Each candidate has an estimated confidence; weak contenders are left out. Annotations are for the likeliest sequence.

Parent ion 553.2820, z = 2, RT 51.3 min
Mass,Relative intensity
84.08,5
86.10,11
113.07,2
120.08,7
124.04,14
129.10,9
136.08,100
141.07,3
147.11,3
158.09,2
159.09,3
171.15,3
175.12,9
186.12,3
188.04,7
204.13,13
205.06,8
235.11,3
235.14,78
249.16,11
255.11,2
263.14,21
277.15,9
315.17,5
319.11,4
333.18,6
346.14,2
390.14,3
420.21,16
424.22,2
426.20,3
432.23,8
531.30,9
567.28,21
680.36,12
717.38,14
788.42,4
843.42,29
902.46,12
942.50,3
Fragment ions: 147.11 y1 +K | 204.13 y2 +G | 333.18 y3 +E | 420.21 y4 +S | 567.28 y5 +F | 680.36 y6 +L | 843.42 y7 +Y | 942.50 y8 +V | 263.14 b2 +YV | 426.20 b3 +Y | 129.10 y1-18 | 186.12 y2-18 | 315.17 y3-18 | 235.14 a2 | 235.11 int(FS) | 249.16 int(YL-28) | 277.15 int(YL) | 424.22 int(YLF) | 84.08 Imm-K-17 | 86.10 Imm-L/I | 120.08 Imm-F | 136.08 Imm-Y
Sequences that fit:
1) YVYLFSEGK (prob. 0.99)
PTMs: none
Formula: C54H76N10O15
Share of listed intensity explained: 77%
Cleavages seen: 8 of 8
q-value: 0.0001
Neutral mass: 1104.549 Da

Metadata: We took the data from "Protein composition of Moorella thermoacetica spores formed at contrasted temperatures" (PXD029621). The specimen is from Moorella thermoacetica ATCC 39073. Recorded for this sample: strain: ATCC 39073; material: spores; treatment: sporulation at 55 °C; medium: meat liver agar; extract: total spore protein extract. The enzyme used for digestion was trypsin. Instrument and fragmentation method: Exactive Plus, HCD.